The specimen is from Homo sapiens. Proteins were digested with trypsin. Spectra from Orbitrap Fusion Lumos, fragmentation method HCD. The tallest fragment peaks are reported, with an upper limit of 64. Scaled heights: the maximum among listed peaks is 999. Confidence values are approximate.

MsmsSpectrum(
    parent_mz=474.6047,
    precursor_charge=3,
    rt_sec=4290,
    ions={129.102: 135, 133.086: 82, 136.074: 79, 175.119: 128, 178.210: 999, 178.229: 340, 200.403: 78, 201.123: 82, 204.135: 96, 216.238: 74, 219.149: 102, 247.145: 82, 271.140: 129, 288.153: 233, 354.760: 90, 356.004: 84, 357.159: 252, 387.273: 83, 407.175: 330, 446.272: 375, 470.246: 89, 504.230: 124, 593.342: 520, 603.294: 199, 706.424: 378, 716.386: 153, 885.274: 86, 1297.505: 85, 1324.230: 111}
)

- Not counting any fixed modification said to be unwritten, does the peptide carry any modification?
  Yes; carbamidomethylation on C3 and a diglycine remnant of ubiquitin on K9.

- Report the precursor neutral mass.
  The value is 1420.792 Da, the product of (m/z − 1.00728) and 3.

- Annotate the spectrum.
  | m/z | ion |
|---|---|
| 204.135 | y(2) +GK |
| 446.272 | y(3) +K(gg) |
| 593.342 | y(4) +F |
| 706.424 | y(5) +L |
| 247.145 | b(2) +FV |
| 407.175 | b(3) +C(cam) |
| 504.230 | b(4) +P |
| 603.294 | b(5) +V |
| 716.386 | b(6) +I |
| 129.102 | y(1)-H2O |
| 219.149 | a(2) |
| 357.159 | internal VC(cam)P |
| 470.246 | internal C(cam)PVI |

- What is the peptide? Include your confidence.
  FVC(cam)PVILFK(gg)GK (very strong)

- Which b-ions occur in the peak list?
  b2, b3, b4, b5 and b6.